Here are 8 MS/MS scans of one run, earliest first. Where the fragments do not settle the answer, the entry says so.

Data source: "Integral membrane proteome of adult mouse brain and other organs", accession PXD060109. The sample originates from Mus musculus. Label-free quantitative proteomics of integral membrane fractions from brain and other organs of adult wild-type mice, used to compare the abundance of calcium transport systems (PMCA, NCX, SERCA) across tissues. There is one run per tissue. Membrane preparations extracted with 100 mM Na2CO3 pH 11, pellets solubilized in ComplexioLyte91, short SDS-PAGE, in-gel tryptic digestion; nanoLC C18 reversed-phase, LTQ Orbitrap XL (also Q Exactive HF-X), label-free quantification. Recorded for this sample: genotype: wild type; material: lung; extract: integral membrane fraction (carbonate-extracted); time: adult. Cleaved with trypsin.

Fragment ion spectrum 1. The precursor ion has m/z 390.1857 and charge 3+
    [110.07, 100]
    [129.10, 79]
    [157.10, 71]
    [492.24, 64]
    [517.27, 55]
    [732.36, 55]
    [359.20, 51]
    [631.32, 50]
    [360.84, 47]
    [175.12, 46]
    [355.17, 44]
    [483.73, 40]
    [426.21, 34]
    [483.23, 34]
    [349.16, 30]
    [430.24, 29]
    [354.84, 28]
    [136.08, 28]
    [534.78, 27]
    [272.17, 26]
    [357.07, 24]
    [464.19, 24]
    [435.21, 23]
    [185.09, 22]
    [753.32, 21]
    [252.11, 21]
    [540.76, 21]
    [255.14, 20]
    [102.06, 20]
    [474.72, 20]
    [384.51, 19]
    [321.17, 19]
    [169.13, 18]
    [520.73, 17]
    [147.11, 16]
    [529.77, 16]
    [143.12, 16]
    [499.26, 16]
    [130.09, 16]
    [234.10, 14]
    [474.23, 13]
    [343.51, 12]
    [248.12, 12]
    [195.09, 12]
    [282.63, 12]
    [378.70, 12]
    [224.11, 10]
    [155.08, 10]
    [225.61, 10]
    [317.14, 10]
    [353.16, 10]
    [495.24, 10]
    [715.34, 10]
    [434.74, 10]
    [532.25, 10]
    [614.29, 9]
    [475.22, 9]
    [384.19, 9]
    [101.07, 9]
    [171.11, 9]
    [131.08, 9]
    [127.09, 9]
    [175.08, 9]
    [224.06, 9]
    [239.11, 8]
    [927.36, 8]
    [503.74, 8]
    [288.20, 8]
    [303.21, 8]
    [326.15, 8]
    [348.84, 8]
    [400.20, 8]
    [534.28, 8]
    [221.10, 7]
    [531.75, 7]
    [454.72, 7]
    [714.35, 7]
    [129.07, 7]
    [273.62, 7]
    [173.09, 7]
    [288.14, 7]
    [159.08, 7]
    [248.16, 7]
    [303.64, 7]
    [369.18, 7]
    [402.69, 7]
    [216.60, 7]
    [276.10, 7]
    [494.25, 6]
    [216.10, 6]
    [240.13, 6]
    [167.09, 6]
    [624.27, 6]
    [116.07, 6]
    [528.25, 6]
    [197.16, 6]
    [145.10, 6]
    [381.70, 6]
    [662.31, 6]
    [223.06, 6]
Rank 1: SPGGHTNSASPR selected as M+1 [fairly high, 90%]
Peak assignments: 175.12 [y1] | 272.17 [y2] | 359.20 [y3] | 430.24 [y4] | 517.27 [y5] | 631.32 [y6] | 732.36 [y7] | 435.21 [y8^2+] | 492.24 [y10^2+] | 540.76 [y11^2+] | 360.84 [y11^3+] | 185.09 [b2] | 326.15 [b7^2+] | 255.14 [y2-NH3] | 499.26 [y5-H2O] | 614.29 [y6-NH3] | 714.35 [y7-H2O] | 715.34 [y7-NH3] | 426.21 [y8-H2O^2+] | 454.72 [y9-H2O^2+] | 483.23 [y10-H2O^2+] | 483.73 [y10-NH3^2+] | 531.75 [y11-H2O^2+] | 532.25 [y11-NH3^2+] | 317.14 [b7-H2O^2+] | 157.10 [a2] | 127.09 [internal PG-CO] | 131.08 [internal SA-CO] | 155.08 [internal PG] | 159.08 [internal SA] | 167.09 [internal GH-CO] | 195.09 [internal GH] | 216.10 [internal TN] | 221.10 [internal HT-H2O] | 239.11 [internal HT] | 252.11 [internal GGH] | 349.16 [internal PGGH] | 353.16 [internal HTN] | 110.07 [H immonium]

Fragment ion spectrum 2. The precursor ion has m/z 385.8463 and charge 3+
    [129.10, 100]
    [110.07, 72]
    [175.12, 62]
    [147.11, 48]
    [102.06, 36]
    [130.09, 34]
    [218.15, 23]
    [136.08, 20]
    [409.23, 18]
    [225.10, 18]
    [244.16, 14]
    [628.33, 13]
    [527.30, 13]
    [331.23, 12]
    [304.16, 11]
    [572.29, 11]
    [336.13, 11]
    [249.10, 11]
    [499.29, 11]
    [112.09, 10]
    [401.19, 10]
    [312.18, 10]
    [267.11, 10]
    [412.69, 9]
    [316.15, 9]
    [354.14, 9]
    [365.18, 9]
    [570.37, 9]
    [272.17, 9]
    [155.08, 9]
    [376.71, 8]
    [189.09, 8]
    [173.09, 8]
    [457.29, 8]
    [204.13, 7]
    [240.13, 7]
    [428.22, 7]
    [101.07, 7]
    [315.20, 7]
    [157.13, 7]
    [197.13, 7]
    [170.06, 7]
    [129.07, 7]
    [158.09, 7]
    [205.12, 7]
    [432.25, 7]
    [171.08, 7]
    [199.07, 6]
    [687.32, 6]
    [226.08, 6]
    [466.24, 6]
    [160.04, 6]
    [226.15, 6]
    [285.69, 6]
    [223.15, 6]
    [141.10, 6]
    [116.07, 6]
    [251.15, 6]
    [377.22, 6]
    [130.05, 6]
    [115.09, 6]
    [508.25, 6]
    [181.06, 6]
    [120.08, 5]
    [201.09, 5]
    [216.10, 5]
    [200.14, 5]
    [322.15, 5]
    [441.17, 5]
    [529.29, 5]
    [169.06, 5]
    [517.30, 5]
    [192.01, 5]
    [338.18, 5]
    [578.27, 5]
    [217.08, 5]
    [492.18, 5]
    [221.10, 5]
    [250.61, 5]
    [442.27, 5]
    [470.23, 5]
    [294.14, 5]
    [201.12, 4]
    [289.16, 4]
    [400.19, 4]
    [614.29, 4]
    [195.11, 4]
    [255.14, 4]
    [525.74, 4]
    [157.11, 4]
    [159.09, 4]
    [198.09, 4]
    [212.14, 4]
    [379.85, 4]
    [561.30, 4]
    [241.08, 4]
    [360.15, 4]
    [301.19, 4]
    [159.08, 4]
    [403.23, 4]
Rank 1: SEHSS(-h2o)EGELAK [low, 45%]; else SEHSSE(-h2o)GELAK [very low, 20%]; else SEHS(-h2o)SEGELAK [very low, 10%]; else SEHSSEGE(-h2o)LAK [very low, 10%]
Same sequence; the site is what is uncertain.
Peak assignments for the leading candidate: 147.11 [y1] | 218.15 [y2] | 331.23 [y3] | 517.30 [y5] | 470.23 [y9^2+] | 217.08 [b2] | 354.14 [b3] | 441.17 [b4] | 129.10 [y1-H2O] | 130.09 [y1-NH3] | 200.14 [y2-H2O] | 201.12 [y2-NH3] | 442.27 [y4-H2O] | 499.29 [y5-H2O] | 628.33 [y6-H2O] | 199.07 [b2-H2O] | 336.13 [b3-H2O] | 492.18 [b5-H2O] | 189.09 [a2] | 102.06 [E immonium] | 110.07 [H immonium]

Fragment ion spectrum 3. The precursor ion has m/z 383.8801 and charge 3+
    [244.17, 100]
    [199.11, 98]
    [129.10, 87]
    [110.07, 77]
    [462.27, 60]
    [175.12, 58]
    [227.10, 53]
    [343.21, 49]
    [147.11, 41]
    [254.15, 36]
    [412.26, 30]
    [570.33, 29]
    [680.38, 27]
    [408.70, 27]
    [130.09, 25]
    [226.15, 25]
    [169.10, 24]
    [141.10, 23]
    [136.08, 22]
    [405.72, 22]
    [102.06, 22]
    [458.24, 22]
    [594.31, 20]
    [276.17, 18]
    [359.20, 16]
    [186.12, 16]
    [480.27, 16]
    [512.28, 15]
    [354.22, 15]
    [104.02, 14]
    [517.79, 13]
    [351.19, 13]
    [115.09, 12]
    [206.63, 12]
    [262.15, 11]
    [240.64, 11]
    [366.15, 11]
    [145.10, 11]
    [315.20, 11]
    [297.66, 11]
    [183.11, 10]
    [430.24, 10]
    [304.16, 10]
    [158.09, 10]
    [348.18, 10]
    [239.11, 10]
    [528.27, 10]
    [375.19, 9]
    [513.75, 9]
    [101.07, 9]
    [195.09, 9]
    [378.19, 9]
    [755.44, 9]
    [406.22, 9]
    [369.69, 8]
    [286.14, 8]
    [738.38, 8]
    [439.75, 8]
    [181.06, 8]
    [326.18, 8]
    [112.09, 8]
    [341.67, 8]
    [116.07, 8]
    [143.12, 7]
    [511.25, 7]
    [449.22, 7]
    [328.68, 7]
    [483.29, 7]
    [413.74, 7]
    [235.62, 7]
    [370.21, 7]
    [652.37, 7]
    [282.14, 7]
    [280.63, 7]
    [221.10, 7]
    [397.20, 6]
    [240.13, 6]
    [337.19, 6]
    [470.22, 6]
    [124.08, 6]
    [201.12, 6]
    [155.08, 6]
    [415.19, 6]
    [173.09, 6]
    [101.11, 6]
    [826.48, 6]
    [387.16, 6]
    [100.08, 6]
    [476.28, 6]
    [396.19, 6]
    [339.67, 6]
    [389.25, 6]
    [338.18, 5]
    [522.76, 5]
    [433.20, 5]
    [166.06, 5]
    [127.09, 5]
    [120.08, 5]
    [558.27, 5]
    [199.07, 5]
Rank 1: PEPAK(cam)SAPAPK [medium, 75%]
Peak assignments: 147.11 [y1] | 244.17 [y2] | 315.20 [y3] | 412.26 [y4] | 206.63 [y4^2+] | 483.29 [y5] | 570.33 [y6] | 755.44 [y7] | 826.48 [y8] | 413.74 [y8^2+] | 276.17 [y8^3+] | 462.27 [y9^2+] | 227.10 [b2] | 738.38 [b7] | 369.69 [b7^2+] | 129.10 [y1-H2O] | 130.09 [y1-NH3] | 226.15 [y2-H2O] | 517.79 [y10-H2O^2+] | 282.14 [b5-NH3^2+] | 199.11 [a2] | 240.13 [internal APA] | 337.19 [internal APAP] | 512.28 [internal PAK(cam)SA] | 101.11 [K immonium] | 102.06 [E immonium]

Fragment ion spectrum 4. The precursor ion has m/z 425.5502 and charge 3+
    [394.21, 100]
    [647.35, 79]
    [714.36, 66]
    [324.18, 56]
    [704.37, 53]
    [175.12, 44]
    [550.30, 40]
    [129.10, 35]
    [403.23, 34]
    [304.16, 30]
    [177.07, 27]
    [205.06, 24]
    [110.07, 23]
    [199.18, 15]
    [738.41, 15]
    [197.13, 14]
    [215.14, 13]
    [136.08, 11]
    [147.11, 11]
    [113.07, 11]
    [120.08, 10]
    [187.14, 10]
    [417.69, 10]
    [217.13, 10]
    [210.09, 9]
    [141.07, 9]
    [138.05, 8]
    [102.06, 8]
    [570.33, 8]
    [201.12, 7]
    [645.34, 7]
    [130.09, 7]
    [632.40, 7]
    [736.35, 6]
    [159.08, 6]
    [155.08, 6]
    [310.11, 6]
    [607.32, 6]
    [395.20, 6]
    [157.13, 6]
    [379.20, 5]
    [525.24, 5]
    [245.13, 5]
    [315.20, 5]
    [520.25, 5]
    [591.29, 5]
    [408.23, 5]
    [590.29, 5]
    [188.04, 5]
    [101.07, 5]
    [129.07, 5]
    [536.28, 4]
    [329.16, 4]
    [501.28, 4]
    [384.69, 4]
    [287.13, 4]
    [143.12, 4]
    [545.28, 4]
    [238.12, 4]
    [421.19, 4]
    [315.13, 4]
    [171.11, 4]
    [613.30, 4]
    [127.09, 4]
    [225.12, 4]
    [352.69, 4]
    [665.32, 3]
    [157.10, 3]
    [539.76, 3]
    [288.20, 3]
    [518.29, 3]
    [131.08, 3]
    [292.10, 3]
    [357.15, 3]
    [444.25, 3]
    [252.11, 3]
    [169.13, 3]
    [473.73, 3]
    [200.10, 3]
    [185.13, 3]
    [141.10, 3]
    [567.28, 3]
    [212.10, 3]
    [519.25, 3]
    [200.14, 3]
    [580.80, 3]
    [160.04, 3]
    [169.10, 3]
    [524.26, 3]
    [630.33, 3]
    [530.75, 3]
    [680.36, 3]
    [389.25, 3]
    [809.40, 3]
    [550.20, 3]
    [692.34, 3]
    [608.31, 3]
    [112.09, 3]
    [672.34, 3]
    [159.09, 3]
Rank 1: TLNHEIYE(cam)AK [low, 40%]
Peak assignments: 147.11 [y1] | 567.28 [y4] | 680.36 [y5] | 809.40 [y6] | 473.73 [y7^2+] | 530.75 [y8^2+] | 215.14 [b2] | 129.10 [y1-H2O] | 130.09 [y1-NH3] | 200.14 [y2-H2O] | 201.12 [y2-NH3] | 197.13 [b2-H2O] | 187.14 [a2] | 102.06 [E immonium] | 110.07 [H immonium] | 136.08 [Y immonium]

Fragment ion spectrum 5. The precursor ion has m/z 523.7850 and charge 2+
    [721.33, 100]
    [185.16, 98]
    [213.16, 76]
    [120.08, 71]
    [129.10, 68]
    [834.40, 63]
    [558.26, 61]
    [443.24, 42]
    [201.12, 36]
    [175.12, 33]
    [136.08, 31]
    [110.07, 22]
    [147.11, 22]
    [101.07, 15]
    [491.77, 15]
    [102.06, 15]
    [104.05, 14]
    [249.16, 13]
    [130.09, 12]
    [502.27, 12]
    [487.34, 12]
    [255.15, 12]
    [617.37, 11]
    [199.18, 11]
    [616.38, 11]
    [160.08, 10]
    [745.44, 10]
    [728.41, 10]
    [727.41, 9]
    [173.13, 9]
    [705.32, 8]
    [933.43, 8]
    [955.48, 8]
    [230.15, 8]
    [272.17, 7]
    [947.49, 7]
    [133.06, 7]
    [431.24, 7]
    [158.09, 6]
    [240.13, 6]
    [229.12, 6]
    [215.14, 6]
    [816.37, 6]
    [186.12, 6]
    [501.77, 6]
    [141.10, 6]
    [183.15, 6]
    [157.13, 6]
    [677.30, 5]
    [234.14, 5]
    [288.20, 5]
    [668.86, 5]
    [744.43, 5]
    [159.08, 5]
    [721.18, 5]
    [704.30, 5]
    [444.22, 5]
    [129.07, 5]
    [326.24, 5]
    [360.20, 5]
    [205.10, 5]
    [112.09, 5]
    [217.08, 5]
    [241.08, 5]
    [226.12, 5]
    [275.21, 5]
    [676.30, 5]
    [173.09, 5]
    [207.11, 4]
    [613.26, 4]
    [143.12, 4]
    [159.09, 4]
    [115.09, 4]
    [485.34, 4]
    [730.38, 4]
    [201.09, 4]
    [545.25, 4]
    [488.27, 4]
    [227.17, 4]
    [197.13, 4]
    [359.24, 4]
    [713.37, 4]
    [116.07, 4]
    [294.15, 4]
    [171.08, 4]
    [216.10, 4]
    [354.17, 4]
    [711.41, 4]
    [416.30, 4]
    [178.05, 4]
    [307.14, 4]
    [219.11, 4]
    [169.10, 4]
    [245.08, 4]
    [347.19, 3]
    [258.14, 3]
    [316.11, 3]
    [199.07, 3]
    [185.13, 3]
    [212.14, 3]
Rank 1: VLIYN(deam)GNPR [high, 98%]
Peak assignments: 175.12 [y1] | 272.17 [y2] | 443.24 [y4] | 558.26 [y5] | 721.33 [y6] | 834.40 [y7] | 947.49 [y8] | 213.16 [b2] | 326.24 [b3] | 158.09 [y1-NH3] | 255.15 [y2-NH3] | 704.30 [y6-NH3] | 185.16 [a2] | 199.18 [internal LI-CO] | 227.17 [internal LI] | 112.09 [R-NH3 immonium] | 136.08 [Y immonium]

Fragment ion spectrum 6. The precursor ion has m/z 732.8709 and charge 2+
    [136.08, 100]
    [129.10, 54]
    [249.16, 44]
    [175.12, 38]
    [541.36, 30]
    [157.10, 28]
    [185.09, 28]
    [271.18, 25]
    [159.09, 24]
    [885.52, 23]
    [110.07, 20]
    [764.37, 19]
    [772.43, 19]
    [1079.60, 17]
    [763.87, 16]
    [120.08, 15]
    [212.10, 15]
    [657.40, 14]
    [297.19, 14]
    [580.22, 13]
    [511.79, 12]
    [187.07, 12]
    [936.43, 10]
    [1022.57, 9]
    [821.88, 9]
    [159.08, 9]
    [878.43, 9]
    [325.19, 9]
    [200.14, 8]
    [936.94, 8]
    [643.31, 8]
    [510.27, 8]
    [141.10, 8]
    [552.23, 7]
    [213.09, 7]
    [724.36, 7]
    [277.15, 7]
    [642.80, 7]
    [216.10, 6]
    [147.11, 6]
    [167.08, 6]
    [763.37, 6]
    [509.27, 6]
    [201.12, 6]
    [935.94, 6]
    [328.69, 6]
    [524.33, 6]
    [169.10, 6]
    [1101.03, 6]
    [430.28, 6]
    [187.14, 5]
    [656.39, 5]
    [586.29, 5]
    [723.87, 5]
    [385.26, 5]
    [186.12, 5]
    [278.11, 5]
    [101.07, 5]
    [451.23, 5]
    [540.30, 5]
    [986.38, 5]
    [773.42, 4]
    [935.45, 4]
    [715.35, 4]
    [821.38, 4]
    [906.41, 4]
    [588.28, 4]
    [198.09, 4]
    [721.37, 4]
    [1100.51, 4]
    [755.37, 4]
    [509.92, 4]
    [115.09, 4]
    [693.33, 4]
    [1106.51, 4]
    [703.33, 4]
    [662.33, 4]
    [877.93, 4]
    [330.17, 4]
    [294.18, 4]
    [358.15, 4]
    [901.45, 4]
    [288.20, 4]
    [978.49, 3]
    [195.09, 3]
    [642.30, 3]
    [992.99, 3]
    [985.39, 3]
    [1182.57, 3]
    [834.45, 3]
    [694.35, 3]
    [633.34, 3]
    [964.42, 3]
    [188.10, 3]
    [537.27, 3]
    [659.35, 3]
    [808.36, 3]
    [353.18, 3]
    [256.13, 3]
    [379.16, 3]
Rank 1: (fo)-GNWGHLDQVAALR [fairly high, 90%]
Peak assignments: 175.12 [y1] | 288.20 [y2] | 430.28 [y4] | 657.40 [y6] | 772.43 [y7] | 885.52 [y8] | 1022.57 [y9] | 511.79 [y9^2+] | 1079.60 [y10] | 540.30 [y10^2+] | 633.34 [y11^2+] | 580.22 [b5] | 1106.51 [b10] | 271.18 [y2-NH3] | 358.15 [a3] | 552.23 [a5] | 723.87 [precursor-H2O^2+] | 724.36 [precursor-NH3^2+] | 101.07 [Q immonium] | 110.07 [H immonium] | 159.09 [W immonium]

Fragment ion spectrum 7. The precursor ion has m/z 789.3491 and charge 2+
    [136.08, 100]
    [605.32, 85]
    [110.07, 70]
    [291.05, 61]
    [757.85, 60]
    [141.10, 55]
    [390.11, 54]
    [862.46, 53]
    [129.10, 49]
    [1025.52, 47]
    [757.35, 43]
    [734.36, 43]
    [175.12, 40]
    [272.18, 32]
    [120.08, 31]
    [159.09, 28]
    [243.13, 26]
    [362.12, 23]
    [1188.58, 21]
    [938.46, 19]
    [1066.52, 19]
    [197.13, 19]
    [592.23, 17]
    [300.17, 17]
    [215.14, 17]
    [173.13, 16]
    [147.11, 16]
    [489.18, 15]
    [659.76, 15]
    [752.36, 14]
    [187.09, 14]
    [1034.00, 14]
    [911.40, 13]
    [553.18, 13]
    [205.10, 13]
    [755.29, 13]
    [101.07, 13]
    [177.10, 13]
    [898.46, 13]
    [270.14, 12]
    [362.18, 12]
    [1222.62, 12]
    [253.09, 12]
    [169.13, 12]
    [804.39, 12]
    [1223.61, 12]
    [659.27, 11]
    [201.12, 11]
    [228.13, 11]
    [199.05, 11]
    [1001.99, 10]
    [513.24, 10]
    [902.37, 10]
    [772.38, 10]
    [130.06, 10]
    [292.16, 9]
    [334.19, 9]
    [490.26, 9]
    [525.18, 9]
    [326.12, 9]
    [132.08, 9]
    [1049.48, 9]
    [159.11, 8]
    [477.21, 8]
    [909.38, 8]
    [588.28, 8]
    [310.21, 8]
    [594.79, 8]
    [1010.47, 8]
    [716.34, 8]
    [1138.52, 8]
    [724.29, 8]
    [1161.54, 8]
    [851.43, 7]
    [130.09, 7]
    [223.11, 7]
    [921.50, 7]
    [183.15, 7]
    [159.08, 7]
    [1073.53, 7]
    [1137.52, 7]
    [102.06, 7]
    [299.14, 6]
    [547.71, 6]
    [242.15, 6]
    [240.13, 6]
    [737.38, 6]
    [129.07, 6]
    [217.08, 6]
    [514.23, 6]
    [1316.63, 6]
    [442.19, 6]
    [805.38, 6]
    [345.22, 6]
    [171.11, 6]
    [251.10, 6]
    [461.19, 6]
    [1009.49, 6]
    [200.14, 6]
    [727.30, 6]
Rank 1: C(pyrocam)M(ox)VYYKEPFWR [fairly high, 90%]
Peak assignments: 175.12 [y1] | 605.32 [y4] | 734.36 [y5] | 862.46 [y6] | 1025.52 [y7] | 1188.58 [y8] | 594.79 [y8^2+] | 291.05 [b2] | 390.11 [b3] | 553.18 [b4] | 716.34 [y5-H2O] | 326.12 [b3-CH4SO] | 489.18 [b4-CH4SO] | 909.38 [b7-CH4SO] | 362.12 [a3] | 525.18 [a4] | 757.35 [precursor-CH4SO^2+] | 102.06 [E immonium] | 120.08 [F immonium] | 136.08 [Y immonium] | 159.09 [W immonium] | 757.85 [precursor-CH4SO^2+ M+1]

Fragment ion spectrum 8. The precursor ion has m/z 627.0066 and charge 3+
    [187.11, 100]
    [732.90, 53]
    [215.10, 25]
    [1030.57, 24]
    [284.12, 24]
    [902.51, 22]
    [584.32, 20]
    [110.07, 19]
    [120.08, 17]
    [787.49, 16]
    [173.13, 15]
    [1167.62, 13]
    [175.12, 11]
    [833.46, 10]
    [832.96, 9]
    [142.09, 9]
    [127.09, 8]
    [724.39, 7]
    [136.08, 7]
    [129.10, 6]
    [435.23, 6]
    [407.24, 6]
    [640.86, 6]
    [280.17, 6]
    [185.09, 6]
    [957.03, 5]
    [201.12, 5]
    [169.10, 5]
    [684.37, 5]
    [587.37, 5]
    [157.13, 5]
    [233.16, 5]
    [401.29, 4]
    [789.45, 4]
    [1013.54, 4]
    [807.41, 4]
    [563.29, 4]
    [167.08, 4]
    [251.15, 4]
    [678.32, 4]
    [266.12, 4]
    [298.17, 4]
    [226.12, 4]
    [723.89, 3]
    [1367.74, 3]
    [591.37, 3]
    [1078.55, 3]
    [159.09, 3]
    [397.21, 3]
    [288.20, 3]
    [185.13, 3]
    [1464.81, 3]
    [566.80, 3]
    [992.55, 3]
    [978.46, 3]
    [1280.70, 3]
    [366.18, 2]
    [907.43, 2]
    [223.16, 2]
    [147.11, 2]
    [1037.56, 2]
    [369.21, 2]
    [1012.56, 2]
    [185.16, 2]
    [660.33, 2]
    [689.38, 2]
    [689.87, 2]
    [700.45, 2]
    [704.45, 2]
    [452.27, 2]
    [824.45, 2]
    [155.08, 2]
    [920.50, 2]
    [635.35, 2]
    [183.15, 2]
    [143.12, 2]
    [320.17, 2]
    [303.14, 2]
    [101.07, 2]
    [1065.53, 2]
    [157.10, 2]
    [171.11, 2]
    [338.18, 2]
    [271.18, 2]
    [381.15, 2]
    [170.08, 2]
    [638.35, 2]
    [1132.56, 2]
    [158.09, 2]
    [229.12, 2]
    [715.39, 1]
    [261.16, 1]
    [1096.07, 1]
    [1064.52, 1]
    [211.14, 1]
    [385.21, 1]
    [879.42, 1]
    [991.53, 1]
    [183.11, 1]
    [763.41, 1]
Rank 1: DVSLPSLHQN(deam)SLWLLR [high, 99%]
Peak assignments: 175.12 [y1] | 288.20 [y2] | 401.29 [y3] | 587.37 [y4] | 700.45 [y5] | 787.49 [y6] | 902.51 [y7] | 1030.57 [y8] | 1167.62 [y9] | 584.32 [y9^2+] | 1280.70 [y10] | 640.86 [y10^2+] | 1367.74 [y11] | 684.37 [y11^2+] | 1464.81 [y12] | 732.90 [y12^2+] | 789.45 [y13^2+] | 832.96 [y14^2+] | 215.10 [b2] | 158.09 [y1-NH3] | 271.18 [y2-NH3] | 1012.56 [y8-H2O] | 1013.54 [y8-NH3] | 723.89 [y12-H2O^2+] | 724.39 [y12-NH3^2+] | 284.12 [b3-H2O] | 397.21 [b4-H2O] | 187.11 [a2] | 157.10 [internal PS-CO] | 167.08 [internal PS-H2O] | 173.13 [internal SL-CO] | 183.11 [internal SL-H2O] | 183.15 [internal LP-CO] | 185.09 [internal PS] | 201.12 [internal SL] | 211.14 [internal LP] | 223.16 [internal LH-CO] | 251.15 [internal LH] | 266.12 [internal HQ] | 280.17 [internal SLP-H2O] | 298.17 [internal SLP] | 320.17 [internal SLH-H2O] | 338.18 [internal SLH] | 381.15 [internal HQN(deam)] | 385.21 [internal SLPS] | 435.23 [internal PSLH] | 563.29 [internal PSLHQ] | 678.32 [internal PSLHQN(deam)] | 101.07 [Q immonium] | 110.07 [H immonium] | 159.09 [W immonium] | 833.46 [y14^2+ M+1]